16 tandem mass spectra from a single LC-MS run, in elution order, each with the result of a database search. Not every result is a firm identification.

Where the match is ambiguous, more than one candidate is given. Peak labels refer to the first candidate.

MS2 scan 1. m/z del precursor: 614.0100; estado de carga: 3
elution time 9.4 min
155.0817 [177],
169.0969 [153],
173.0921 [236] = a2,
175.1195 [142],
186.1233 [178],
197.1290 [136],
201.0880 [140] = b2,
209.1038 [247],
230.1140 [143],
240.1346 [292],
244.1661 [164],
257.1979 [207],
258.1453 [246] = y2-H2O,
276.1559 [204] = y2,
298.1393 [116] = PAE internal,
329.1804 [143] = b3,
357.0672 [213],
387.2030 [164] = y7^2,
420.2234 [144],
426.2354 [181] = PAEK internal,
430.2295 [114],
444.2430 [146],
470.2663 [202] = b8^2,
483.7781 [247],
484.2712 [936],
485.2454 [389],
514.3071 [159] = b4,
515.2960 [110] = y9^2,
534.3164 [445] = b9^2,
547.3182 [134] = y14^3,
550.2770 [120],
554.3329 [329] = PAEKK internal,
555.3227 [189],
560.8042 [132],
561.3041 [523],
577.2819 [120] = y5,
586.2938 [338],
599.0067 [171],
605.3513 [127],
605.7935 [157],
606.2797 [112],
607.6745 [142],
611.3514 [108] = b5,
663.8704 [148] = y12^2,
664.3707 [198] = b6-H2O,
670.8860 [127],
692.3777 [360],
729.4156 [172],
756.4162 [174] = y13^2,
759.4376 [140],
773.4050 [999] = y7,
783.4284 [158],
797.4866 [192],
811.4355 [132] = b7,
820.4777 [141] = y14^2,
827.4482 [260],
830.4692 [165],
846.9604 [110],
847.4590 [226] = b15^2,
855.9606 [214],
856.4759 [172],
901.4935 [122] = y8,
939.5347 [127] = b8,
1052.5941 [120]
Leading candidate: AEKK[Carbamidomethyl]PAEKKPVATEEK (prob. 50%) or AEK[Carbamidomethyl]KPAEKKPVATEEK (prob. 10%) or AEKKPAE[Carbamidomethyl]KKPVATEEK (prob. 10%)
Same sequence; the site is what is uncertain.

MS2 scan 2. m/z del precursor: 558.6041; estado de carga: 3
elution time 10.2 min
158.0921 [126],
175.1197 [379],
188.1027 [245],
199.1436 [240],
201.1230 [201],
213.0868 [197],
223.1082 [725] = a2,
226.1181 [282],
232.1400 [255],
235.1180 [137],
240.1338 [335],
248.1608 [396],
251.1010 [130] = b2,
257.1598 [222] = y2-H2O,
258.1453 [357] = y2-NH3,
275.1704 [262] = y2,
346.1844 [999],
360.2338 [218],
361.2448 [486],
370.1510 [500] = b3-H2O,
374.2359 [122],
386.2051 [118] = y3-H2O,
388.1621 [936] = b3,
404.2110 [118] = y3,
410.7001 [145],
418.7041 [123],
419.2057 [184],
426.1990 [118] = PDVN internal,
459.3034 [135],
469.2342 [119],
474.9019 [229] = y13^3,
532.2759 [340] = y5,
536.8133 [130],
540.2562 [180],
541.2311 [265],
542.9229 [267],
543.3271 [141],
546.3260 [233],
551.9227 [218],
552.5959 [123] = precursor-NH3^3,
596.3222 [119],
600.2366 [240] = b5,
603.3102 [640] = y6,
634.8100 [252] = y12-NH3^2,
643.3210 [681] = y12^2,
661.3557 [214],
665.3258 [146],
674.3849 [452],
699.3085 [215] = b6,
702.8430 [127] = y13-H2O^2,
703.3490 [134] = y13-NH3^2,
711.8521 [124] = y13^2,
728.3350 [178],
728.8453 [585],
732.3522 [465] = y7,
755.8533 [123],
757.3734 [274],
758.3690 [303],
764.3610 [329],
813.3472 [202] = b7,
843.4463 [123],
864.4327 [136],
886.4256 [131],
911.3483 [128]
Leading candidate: SYHPDVNKEAGAEQK selected as M+1 (prob. 99%)
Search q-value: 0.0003

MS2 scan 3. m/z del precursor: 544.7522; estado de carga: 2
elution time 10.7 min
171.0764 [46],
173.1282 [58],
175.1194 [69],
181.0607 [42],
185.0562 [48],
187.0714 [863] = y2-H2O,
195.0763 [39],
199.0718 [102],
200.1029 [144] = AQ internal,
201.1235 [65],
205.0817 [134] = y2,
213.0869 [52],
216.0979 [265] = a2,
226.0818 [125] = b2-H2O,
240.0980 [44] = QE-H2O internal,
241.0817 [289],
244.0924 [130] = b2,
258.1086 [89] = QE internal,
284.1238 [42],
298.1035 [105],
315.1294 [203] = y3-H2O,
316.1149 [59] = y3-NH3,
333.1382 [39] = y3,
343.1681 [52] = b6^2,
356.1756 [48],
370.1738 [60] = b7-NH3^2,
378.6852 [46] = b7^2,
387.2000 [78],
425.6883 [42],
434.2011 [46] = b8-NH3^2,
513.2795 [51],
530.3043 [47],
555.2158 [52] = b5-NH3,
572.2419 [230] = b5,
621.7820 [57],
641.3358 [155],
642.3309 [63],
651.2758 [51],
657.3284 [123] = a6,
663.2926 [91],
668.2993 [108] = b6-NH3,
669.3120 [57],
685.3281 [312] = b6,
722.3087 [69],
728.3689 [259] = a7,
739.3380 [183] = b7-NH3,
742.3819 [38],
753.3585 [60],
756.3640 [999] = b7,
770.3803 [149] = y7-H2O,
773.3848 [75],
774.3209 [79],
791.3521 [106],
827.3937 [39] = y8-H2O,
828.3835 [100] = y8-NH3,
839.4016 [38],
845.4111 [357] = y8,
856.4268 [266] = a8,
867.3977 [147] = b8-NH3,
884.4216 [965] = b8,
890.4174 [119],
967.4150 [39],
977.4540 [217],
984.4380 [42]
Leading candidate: NEGRDLAQEG (prob. 99%)
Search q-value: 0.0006

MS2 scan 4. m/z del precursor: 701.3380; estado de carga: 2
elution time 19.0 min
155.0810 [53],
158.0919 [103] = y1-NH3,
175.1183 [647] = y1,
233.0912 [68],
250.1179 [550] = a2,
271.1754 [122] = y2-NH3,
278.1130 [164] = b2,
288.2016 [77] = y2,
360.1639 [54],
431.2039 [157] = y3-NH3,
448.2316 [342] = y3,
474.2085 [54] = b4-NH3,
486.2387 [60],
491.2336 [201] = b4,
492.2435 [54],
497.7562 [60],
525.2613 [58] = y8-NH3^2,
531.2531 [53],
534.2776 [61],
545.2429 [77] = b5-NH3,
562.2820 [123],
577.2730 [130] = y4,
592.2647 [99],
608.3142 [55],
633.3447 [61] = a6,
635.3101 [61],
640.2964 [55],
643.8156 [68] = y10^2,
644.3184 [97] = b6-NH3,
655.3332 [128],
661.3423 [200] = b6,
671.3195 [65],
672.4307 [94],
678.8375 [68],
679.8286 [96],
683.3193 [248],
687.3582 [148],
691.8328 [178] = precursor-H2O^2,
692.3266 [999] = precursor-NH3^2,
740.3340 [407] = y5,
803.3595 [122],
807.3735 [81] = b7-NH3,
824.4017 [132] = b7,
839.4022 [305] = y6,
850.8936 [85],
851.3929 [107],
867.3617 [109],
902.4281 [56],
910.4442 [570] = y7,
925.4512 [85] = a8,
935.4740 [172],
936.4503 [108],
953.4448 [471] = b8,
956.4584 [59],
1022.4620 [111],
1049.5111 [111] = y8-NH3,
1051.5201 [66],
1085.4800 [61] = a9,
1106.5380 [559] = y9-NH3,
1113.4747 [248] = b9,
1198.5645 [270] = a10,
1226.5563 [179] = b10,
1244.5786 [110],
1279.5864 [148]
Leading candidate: NYGRAVYEC[Carbamidomethyl]LR selected as M+1 (prob. 90%)
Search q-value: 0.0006

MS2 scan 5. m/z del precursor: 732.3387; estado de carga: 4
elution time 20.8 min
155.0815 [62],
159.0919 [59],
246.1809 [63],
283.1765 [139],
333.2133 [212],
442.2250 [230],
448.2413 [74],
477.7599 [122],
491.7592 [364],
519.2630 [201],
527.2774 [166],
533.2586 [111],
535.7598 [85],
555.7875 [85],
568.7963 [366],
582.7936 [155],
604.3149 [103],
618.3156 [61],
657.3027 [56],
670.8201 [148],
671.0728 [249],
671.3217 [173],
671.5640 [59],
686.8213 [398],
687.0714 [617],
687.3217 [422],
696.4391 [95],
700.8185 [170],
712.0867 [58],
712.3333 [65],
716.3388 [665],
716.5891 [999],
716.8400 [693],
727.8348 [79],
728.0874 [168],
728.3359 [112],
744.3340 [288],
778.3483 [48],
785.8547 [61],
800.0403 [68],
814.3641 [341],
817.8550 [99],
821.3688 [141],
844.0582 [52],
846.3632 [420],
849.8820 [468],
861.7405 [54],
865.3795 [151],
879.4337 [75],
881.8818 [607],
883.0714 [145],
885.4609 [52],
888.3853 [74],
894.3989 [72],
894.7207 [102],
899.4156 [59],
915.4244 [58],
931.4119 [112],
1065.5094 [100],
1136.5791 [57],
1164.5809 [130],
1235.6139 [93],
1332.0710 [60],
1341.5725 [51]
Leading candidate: none found

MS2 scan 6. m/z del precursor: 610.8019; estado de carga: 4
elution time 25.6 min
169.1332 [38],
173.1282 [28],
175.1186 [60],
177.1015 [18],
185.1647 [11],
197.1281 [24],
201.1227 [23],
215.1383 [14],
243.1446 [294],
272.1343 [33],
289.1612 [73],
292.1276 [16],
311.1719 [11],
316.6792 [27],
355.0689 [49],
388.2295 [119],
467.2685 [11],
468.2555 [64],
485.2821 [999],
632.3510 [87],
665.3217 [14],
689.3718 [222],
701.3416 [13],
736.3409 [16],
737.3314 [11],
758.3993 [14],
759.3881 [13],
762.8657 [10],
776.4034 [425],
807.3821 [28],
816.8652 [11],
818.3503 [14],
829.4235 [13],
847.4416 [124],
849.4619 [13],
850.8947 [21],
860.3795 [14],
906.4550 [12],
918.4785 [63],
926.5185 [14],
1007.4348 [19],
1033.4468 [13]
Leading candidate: no confident match

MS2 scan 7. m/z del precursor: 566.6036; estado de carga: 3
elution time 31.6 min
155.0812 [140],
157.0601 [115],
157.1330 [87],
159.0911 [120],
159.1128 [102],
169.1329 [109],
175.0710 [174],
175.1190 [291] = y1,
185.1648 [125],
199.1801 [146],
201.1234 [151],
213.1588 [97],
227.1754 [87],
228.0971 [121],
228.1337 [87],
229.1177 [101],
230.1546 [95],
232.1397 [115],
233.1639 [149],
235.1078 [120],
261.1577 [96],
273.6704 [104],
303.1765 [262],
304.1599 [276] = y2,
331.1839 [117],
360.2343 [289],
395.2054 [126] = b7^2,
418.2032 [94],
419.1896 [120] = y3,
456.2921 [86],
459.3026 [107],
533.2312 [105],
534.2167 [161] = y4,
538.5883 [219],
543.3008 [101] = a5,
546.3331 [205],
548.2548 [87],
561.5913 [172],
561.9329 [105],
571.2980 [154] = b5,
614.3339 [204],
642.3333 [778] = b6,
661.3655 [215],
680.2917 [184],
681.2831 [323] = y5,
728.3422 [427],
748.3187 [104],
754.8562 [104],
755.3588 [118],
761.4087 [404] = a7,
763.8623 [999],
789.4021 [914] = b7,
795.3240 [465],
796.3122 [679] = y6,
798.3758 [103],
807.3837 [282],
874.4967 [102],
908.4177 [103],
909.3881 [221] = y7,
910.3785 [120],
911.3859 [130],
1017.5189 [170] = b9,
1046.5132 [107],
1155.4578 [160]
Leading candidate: RPPGYAFIDFDDQ[Deamidated]R (prob. 95%)
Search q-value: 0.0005

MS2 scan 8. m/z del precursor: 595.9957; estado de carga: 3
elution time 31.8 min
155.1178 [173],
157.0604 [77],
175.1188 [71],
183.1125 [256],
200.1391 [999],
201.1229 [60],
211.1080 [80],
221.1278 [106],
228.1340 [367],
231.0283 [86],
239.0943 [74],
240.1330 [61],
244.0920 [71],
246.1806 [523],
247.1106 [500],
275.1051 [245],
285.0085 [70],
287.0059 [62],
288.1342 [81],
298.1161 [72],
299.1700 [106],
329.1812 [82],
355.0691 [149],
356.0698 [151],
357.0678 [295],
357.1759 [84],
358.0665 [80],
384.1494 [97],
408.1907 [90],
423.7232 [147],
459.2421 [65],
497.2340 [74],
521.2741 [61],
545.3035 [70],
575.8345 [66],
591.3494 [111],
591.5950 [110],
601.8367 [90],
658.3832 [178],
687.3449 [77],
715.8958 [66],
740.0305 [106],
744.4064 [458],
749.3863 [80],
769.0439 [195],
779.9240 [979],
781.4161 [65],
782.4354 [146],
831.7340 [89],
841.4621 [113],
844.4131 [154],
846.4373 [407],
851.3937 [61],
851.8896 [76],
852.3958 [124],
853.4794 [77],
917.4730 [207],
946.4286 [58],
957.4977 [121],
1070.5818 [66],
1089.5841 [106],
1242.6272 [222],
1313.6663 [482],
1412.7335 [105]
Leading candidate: no peptide assigned

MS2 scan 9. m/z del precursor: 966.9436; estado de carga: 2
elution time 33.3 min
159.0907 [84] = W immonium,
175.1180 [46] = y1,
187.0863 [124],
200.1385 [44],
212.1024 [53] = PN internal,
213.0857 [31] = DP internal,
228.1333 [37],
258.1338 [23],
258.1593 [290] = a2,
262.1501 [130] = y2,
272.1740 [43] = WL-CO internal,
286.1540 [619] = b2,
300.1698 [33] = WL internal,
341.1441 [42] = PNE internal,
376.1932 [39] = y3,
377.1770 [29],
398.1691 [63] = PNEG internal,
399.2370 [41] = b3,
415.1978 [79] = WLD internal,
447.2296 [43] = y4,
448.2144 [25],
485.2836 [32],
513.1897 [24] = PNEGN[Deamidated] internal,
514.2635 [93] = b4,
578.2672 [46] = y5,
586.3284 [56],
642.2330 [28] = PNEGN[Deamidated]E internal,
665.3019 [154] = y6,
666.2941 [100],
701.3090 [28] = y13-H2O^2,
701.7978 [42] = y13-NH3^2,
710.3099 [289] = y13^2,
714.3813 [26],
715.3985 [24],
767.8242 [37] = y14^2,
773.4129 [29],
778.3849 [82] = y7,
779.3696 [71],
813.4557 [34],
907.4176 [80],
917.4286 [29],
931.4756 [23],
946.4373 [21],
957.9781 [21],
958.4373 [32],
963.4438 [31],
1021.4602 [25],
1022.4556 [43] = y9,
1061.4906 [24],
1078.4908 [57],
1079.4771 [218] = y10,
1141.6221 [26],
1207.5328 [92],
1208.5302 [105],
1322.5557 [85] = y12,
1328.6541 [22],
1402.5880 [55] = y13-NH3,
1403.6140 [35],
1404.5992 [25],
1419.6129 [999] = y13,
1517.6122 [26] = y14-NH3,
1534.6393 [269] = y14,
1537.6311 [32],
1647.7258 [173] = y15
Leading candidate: VWLDPNEGN[Deamidated]EISMANSR (prob. 85%) or VWLDPN[Deamidated]EGNEISMANSR (prob. 10%)
Same sequence; the site is what is uncertain.
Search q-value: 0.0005

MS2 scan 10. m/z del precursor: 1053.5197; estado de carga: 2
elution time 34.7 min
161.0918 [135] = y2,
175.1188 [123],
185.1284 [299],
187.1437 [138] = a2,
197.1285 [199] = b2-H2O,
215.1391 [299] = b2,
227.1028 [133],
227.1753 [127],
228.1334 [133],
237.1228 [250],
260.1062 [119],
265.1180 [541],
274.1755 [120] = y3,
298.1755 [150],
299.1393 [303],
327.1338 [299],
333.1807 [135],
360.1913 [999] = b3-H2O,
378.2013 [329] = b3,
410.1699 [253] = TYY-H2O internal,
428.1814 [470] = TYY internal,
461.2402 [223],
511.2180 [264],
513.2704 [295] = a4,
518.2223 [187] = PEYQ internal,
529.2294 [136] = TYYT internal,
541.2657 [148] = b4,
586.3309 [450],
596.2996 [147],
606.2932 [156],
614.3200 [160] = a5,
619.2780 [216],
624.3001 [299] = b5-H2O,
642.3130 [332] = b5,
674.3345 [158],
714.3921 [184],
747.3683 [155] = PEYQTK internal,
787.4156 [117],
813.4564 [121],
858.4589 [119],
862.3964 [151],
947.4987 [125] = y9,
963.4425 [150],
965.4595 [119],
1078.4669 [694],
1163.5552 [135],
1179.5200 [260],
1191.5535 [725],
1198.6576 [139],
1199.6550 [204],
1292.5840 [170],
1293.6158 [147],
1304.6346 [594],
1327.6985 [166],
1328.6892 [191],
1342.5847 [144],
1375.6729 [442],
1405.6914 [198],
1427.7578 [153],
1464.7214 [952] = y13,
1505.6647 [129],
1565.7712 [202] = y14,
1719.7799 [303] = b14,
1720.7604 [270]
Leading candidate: LTYYTPEYQTKDTDILAA (prob. 90%)
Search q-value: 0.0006

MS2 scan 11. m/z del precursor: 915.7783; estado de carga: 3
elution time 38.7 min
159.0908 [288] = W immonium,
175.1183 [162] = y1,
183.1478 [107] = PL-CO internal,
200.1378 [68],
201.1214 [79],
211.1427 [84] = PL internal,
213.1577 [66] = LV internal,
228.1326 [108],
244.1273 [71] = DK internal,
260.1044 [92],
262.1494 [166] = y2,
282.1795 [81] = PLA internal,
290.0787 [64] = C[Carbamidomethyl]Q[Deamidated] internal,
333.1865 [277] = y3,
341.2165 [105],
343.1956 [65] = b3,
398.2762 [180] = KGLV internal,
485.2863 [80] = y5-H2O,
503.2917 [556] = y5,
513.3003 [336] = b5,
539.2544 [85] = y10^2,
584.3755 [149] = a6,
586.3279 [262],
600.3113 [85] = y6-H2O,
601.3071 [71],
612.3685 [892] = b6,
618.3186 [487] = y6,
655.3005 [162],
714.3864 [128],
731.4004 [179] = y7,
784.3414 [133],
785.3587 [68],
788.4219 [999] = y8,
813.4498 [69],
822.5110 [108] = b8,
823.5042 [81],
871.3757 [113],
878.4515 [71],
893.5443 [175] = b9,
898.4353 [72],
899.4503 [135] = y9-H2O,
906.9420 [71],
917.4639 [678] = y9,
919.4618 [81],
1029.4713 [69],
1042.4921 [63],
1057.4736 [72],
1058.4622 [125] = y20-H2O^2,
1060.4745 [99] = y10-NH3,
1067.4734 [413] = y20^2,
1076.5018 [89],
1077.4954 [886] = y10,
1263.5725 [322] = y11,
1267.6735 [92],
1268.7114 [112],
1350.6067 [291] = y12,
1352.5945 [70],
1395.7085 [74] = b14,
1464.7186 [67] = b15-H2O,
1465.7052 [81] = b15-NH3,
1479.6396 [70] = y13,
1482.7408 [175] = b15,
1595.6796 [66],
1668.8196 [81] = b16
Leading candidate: VDKGLVPLAGSNDESWC[Carbamidomethyl]Q[Deamidated]GLDGLASR (prob. 99%)
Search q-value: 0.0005

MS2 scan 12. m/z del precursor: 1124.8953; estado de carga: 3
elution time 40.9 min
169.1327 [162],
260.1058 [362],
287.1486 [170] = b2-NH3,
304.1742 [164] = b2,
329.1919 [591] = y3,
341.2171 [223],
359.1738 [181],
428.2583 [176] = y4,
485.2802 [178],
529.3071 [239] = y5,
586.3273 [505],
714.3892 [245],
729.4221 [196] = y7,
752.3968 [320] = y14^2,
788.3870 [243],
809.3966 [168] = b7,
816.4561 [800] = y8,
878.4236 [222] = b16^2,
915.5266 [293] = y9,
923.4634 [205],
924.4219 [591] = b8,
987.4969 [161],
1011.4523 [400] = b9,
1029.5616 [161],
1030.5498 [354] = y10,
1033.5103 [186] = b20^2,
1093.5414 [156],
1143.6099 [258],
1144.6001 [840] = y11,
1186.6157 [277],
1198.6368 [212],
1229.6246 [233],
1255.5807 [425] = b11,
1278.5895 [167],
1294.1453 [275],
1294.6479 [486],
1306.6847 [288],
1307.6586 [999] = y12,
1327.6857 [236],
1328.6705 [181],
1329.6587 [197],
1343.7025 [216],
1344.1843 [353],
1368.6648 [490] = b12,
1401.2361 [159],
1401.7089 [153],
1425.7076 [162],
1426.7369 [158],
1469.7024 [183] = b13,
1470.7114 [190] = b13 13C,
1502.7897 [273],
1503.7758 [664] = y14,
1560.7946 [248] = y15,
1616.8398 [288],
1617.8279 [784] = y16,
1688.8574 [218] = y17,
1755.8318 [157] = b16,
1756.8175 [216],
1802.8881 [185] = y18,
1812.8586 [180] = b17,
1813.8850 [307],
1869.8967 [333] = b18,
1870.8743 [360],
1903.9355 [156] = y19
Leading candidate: FRPSSAYDSPFLTTNAGGPVYNN[Deamidated]VSSLTVGPR (prob. 60%) or FRPSSAYDSPFLTTNAGGPVYN[Deamidated]NVSSLTVGPR (prob. 35%)
Same sequence; the site is what is uncertain.

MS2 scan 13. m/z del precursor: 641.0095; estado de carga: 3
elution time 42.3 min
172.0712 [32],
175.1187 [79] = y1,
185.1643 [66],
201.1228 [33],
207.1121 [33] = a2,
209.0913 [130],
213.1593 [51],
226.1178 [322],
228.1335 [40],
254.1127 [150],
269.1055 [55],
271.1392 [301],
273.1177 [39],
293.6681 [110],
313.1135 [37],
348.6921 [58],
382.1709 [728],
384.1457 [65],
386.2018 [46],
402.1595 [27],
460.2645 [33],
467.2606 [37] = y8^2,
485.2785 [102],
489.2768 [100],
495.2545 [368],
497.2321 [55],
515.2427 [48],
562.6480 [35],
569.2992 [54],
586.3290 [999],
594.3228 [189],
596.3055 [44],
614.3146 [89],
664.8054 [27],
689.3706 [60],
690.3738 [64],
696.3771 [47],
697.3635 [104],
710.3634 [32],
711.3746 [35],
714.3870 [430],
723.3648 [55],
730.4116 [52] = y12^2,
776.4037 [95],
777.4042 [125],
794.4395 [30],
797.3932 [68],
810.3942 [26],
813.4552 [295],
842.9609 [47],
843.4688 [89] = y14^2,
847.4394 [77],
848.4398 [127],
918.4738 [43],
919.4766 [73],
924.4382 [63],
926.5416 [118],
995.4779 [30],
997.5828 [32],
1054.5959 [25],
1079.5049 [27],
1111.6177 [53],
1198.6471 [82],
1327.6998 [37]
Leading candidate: AYPEAWIRIIGFDNVR selected as M+1 (prob. 35%)

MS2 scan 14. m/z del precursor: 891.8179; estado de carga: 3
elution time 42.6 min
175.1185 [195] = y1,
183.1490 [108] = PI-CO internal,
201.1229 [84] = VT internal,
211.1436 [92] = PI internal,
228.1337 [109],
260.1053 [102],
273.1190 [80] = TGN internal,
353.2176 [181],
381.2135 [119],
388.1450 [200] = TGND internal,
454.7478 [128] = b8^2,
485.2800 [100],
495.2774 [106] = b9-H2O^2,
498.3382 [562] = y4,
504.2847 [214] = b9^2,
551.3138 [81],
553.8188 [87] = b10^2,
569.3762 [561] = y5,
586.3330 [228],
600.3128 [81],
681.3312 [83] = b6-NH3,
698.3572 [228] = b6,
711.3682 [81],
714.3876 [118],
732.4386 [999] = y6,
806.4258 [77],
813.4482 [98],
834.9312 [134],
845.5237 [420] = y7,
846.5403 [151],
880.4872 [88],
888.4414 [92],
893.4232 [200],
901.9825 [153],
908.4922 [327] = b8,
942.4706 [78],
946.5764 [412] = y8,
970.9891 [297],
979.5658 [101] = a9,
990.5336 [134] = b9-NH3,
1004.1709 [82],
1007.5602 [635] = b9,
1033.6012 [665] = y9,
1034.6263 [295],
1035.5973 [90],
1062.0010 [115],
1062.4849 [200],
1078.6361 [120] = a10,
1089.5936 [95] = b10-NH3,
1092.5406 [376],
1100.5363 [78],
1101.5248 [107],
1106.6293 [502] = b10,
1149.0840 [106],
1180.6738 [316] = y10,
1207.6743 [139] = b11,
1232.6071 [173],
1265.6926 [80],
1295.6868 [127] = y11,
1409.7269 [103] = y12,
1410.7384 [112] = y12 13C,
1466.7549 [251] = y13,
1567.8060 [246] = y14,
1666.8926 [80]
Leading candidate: QENARVPIVVTGNDFSTLYAPLIR (prob. 75%)

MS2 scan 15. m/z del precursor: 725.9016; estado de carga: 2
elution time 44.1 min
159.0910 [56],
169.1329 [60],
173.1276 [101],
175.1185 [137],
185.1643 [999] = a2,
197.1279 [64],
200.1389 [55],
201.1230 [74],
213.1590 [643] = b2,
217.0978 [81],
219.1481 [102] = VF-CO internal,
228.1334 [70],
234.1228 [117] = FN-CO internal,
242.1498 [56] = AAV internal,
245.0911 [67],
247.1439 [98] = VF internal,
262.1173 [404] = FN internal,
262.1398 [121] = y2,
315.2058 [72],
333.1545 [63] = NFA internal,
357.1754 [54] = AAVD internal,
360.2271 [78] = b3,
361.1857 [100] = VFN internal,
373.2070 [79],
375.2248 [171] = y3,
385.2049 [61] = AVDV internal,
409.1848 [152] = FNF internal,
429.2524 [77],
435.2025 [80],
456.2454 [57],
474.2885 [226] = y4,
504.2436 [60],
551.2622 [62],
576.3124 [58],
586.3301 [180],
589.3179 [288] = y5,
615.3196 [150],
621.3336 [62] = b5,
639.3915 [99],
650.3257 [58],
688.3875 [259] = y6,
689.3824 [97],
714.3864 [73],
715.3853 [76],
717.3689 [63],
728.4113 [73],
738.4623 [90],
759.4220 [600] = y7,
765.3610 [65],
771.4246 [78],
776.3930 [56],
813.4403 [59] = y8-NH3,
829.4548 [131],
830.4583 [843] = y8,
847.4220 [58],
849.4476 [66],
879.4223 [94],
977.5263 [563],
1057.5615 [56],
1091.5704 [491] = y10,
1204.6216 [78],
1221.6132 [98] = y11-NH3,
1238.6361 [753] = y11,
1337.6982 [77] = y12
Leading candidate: IVFNFAAVDVLDK (prob. 99%)
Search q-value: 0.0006

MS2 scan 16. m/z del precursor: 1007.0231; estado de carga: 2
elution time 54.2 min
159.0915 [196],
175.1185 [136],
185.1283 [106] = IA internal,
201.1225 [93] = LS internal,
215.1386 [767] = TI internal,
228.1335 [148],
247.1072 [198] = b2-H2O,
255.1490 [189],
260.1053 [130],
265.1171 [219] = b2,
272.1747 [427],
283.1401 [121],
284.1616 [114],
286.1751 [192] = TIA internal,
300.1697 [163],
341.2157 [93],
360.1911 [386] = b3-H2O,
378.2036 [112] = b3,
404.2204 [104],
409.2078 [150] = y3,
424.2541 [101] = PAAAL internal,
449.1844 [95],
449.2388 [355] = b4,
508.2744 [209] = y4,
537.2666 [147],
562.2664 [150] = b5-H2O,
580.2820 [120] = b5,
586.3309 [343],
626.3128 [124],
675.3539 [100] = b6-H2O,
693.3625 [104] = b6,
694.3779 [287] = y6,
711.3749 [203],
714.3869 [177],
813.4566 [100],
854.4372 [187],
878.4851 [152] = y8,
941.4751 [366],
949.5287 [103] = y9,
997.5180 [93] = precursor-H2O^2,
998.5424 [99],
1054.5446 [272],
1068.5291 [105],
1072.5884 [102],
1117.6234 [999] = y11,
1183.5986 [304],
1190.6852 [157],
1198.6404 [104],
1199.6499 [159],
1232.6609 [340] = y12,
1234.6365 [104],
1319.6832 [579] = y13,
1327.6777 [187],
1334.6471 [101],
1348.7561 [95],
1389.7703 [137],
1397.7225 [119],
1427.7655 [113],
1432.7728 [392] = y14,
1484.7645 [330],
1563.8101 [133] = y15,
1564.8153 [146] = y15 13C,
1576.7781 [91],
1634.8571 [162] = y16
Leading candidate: YTIAMLSDPAAALSVVFDK selected as M+1 (prob. 99%)
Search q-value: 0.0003

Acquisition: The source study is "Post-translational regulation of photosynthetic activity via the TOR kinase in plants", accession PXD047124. Derived from Nicotiana benthamiana. Agroinfiltrated leaves; biotin-labelled proteins enriched on streptavidin beads, or GFP-fusions immunoprecipitated with anti-GFP nanobody beads; on-bead or S-trap trypsin digestion; C18 nanoLC, Q Exactive Plus positive mode, top-10 DDA. Conditions of this sample: material: leaf; treatment: vehicle (DMSO). Enzyme: trypsin. Peptide fragmentation: HCD.